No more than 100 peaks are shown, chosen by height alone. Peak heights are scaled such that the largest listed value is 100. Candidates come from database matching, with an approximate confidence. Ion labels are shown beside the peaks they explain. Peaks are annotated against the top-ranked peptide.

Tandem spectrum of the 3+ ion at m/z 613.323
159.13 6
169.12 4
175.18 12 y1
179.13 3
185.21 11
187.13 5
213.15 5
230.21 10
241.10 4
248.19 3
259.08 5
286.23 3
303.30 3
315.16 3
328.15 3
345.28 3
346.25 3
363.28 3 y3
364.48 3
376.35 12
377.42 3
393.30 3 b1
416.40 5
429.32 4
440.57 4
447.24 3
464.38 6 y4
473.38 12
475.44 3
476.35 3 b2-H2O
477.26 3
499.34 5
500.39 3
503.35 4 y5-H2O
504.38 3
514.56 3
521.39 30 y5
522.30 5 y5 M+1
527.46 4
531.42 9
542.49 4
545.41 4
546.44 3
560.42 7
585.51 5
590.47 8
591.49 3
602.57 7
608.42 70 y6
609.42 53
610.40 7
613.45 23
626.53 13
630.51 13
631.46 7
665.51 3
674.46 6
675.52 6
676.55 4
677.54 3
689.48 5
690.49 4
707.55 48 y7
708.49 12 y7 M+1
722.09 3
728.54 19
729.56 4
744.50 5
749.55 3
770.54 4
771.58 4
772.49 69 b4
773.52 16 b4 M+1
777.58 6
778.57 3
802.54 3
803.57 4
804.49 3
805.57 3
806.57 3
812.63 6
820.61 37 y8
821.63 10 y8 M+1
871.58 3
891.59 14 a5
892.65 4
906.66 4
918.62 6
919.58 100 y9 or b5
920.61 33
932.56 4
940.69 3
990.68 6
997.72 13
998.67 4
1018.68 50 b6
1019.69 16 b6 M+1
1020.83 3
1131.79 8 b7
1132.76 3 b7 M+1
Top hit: [+229.1629]-YTDYFVIVSGTSTR (confident)
Modifications: a TMT 6/10/11-plex tag on the N-terminus; Theoretical neutral mass: 1836.9461 Da; Explained intensity: 51%; From protein: Mitochondrial assembly of ribosomal large subunit protein 1 (MALSU1, Q96EH3); Taxon: Homo sapiens; Measured neutral mass: 1836.947 Da; Order not shown by the fragments: T2-Y4, F5-V6, S12-T13

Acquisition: The biological material was derived from Homo sapiens. The protein sample was treated with trypsin for digestion. Tandem mass spectra were obtained on Orbitrap Fusion by means of HCD fragmentation. The fragment scans are low resolution (about ±0.5 m/z).